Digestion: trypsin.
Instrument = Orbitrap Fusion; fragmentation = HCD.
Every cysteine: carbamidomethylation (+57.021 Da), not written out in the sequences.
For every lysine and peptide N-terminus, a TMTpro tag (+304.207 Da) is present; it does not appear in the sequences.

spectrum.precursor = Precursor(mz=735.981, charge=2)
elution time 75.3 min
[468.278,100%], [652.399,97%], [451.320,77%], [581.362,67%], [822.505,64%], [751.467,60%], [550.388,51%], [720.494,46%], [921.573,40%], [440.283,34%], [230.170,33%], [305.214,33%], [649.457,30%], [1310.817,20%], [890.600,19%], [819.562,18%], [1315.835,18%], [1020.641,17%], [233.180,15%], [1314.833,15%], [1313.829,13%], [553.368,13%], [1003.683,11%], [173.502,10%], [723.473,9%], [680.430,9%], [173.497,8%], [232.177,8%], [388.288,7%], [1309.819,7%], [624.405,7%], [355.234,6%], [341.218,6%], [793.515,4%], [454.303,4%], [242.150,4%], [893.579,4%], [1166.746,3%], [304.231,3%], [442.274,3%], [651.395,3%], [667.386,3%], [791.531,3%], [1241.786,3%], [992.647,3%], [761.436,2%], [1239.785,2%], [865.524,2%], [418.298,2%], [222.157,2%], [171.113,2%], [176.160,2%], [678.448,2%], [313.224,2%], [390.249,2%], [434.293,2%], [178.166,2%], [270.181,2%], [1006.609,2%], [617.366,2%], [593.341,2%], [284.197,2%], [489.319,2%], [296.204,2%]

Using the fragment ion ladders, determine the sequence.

Precursor m/z = 735.981, charge = 2+, neutral mass = 1469.947 Da.

y ions read from the C-terminal end; the starting point is water plus a proton (19.018):
y1 451.320: +432.302 = K(+304.21)
y2 550.388: +99.068 = V
y3 678.448: +128.060 = Q
y4 791.531: +113.083 = L/I
y5 890.600: +99.069 = V
y6 1003.683: +113.083 = L/I
The last y ion falls 467.27 short of MH+, which corresponds to Y with the terminal +304.21

b series, N-terminal end first, starting from the mass of a proton (1.007):
b1 468.278: +467.271 = Y with the terminal +304.21
b2 581.362: +113.084 = L/I
b3 680.430: +99.068 = V
b4 793.515: +113.085 = L/I
b5 921.573: +128.058 = Q
b6 1020.641: +99.068 = V
Mass difference, last b ion to MH+ minus H2O: 432.30 = K(+304.21)

It matches YIVIQVK, which is 1469.947 Da by calculation. Telling L from I takes more than these masses.

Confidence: 0.99
Peak labels:
- 242.150: internal IQ
- 305.214: whole tag
- 341.218: internal VIQ
- 434.293: y1-NH3+
- 440.283: a1+
- 451.320: y1+
- 454.303: internal IVIQ
- 468.278: b1+
- 550.388: y2+
- 553.368: a2+
- 581.362: b2+
- 678.448: y3+
- 680.430: b3+
- 791.531: y4+
- 793.515: b4+
- 890.600: y5+
- 893.579: a5+
- 921.573: b5+
- 992.647: a6+
- 1003.683: y6+
- 1020.641: b6+